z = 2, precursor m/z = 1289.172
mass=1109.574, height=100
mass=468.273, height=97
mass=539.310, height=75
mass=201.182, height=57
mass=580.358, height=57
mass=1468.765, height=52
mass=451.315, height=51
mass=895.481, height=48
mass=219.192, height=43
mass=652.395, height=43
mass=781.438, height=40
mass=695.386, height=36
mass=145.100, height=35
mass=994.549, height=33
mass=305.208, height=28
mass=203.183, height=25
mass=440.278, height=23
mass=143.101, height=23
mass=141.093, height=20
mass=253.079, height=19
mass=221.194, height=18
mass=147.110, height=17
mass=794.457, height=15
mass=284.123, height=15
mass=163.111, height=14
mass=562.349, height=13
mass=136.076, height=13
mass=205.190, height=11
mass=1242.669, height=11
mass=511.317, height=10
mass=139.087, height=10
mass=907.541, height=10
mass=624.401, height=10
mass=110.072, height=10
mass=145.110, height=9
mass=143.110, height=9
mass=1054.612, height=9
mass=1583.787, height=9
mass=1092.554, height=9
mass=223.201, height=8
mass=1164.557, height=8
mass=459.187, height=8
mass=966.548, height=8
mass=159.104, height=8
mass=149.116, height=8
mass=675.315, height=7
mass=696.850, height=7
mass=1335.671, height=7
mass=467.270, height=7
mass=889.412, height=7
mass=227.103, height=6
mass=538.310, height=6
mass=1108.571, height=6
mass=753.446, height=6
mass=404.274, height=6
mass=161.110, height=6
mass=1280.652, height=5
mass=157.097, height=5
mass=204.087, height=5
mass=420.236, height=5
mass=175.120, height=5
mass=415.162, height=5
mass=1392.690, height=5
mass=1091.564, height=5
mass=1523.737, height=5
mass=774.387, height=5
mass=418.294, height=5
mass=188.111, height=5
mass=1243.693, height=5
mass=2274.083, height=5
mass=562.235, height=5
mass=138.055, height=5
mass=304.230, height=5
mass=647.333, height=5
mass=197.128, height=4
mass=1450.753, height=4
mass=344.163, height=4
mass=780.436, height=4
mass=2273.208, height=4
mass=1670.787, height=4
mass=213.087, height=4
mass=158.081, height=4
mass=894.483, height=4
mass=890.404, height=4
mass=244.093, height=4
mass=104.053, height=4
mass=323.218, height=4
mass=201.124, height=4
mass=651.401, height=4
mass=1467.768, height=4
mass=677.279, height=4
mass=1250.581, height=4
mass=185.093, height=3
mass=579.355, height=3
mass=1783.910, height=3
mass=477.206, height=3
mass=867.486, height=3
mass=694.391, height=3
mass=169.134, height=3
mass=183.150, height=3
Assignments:
mz,ion
104.053,Imm-M
136.076,Imm-Y
185.093,DP-28 internal
213.087,DP internal
227.103,PE internal
244.093,EN internal
284.123,PEG internal
415.162,PEGM internal
440.278,a1
451.315,y1
468.273,b1
511.317,a2
539.310,b2
562.235,PEGMF internal
562.349,y2-18
580.358,y2
624.401,a3
652.395,b3
675.315,PEGMFL internal
695.386,y3
753.446,a4
781.438,b4
794.457,y4
867.486,a5
895.481,b5
907.541,y5
966.548,a6
994.549,b6
1054.612,y6
1091.564,b7-18
1092.554,b7-17
1109.574,b7
1242.669,y8
1280.652,precursor-17^2
1335.671,b9
1392.690,b10
1450.753,y10-18
1468.765,y10
1523.737,b11
1583.787,y11
1670.787,b12
Proposed sequence: (itraq8)-YALENVDPEGMFLVDEK(itraq8) (prob. 0.99)
Chemical formula: C102[13C]14H181N25[15N]2O36S
Calculated monoisotopic mass: 2576.3294 Da
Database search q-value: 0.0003
From protein: Neural-cadherin (C7M84_013360, A0A3R7PEK9)
Position in protein: 353-369
Species: Penaeus vannamei
Neutral mass: 2576.329 Da

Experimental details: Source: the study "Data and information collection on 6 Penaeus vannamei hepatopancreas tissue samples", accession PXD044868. The sample was sourced from Penaeus vannamei. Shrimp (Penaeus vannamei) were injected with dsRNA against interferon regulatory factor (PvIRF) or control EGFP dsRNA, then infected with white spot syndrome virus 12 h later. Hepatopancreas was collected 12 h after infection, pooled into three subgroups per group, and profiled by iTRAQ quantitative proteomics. Experimental condition: material: hepatopancreas; treatment: white spot syndrome virus infection; time: 12 h post infection. The peptides result from digestion with trypsin. MS instrument: Q Exactive HF.